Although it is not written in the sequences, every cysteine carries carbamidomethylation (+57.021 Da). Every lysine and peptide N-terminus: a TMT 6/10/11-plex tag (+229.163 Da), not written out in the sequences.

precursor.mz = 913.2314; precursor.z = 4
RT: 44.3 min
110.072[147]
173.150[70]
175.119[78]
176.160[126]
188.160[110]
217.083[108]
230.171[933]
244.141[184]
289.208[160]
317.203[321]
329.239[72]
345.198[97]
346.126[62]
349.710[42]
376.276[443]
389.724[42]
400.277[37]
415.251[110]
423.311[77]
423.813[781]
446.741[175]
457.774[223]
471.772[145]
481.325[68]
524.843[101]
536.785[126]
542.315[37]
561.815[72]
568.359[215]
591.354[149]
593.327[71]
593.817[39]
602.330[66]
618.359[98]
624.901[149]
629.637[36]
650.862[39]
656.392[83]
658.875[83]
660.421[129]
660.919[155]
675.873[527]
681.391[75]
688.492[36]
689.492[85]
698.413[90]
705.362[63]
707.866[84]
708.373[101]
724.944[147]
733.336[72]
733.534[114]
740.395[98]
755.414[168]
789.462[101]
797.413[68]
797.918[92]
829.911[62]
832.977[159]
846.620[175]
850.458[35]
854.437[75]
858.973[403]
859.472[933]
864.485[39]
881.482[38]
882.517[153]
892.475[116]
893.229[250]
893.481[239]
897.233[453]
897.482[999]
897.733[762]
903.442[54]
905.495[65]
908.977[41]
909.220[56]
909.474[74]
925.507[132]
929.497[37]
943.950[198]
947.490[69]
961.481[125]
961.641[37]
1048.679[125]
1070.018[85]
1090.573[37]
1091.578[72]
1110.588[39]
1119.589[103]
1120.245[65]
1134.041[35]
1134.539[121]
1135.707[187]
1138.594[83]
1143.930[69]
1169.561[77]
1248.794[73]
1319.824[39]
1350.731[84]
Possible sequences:
1. SPQRPFPM(ox)IDENNDVSEEALSSDIKK [99%]
Mods: oxidation on M8
Theoretical neutral mass: 3648.8914 Da
Mass error: +1.4 ppm
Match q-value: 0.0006
Observed mass: 3648.896 Da
Assigned peaks:
- 376.276: y1
- 733.534: y2
- 846.620: y3
- 423.813: y3++
- 961.641: y4
- 481.325: y4++
- 1048.679: y5
- 524.843: y5++
- 1135.707: y6
- 568.359: y6++
- 1248.794: y7
- 624.901: y7++
- 1319.824: y8
- 660.421: y8++
- 724.944: y9++
- 789.462: y10++
- 832.977: y11++
- 882.517: y12++
- 317.203: b1
- 542.315: b3
- 698.413: b4
- 349.710: b4++
- 471.772: b6++
- 593.817: b8++
- 707.866: b10++
- 943.950: b14++
- 681.391: b4-NH3
- 389.724: b5-NH3++
- 925.507: b6-NH3
- 1350.731: b10-CH4SO
- 289.208: a1
- 897.233: parent-CH4SO++++
- 908.977: parent-NH3++++
- 346.126: internal SEE
- 230.171: intact tag
- 660.919: y8++ isotope
- 708.373: b10++ isotope
- 897.482: parent-CH4SO++++ isotope
- 897.733: parent-CH4SO++++ 2nd isotope
- 909.220: parent-NH3++++ isotope
- 909.474: parent-NH3++++ 2nd isotope

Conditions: Sample organism: Mus musculus. The sample was digested using trypsin. The mass spectrometer used was Q Exactive, with HCD as the fragmentation method.